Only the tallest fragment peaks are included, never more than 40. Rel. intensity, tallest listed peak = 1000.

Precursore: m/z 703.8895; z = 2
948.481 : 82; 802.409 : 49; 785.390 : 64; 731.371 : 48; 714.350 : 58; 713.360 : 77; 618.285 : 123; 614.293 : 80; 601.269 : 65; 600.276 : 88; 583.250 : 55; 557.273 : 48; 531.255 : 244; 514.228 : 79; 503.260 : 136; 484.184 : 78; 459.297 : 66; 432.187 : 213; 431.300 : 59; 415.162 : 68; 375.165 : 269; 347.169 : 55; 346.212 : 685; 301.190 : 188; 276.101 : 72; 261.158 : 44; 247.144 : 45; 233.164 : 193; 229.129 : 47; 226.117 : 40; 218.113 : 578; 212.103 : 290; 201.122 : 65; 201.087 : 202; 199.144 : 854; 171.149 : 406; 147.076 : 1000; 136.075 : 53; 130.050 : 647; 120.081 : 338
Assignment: VVFIPNYGVSLAQ
Estimated confidence: likely, 75%
Could also be: -
Ion assignments: 120.081 -> Imm-F; 130.050 -> y1-NH3; 136.075 -> Imm-Y; 147.076 -> y1; 171.149 -> a2; 199.144 -> b2; 201.087 -> y2-NH3; 201.122 -> int. SL; 212.103 -> int. PN; 218.113 -> y2; 233.164 -> int. FI-CO; 247.144 -> int. VF; 261.158 -> int. FI; 346.212 -> b3; 375.165 -> int. PNY; 431.300 -> a4; 432.187 -> int. PNYG; 459.297 -> b4; 531.255 -> int. PNYGV; 618.285 -> int. PNYGVS; 948.481 -> y9

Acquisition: enzyme=trypsin. Spectra were acquired by HCD fragmentation; the instrument was Q Exactive.